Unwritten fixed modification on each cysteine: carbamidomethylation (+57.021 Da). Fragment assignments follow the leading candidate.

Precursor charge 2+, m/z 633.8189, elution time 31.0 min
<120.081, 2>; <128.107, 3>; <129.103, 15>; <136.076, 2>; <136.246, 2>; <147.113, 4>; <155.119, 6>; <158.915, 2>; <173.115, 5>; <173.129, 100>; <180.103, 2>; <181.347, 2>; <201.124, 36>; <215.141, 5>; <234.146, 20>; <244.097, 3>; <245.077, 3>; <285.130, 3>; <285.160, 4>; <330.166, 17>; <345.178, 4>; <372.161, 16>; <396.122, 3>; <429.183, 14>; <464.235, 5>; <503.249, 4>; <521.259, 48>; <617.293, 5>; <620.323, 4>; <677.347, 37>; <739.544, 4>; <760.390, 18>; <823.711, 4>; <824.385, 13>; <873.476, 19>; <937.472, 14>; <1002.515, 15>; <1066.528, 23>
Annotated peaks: 129.103 -> y1-H2O | 147.113 -> y1 | 173.129 -> a2 | 201.124 -> b2 | 234.146 -> y2 | 330.166 -> b3 | 345.178 -> y3-H2O | 464.235 -> y4 | 503.249 -> y5-H2O | 521.259 -> y5 | 620.323 -> y6 | 677.347 -> y7 | 760.390 -> y8-CH4SO | 824.385 -> y8 | 873.476 -> y9-CH4SO | 937.472 -> y9 | 1002.515 -> y10-CH4SO | 1066.528 -> y10
Potential peptides: {"TVELM[Oxidation]GVGTESK": "high, 99%"}
Modifications: oxidation on M5 | Chemical formula: C52H91N13O21S | Error: +4.7 ppm | Explained intensity: 81% | Bond coverage: 9 of 11 | Species: Homo sapiens | Precursor neutral mass: 1265.623 Da | Order not shown by the fragments: T1-V2, T9-E10

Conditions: Material from Homo sapiens was analysed. Spectra were acquired by HCD fragmentation.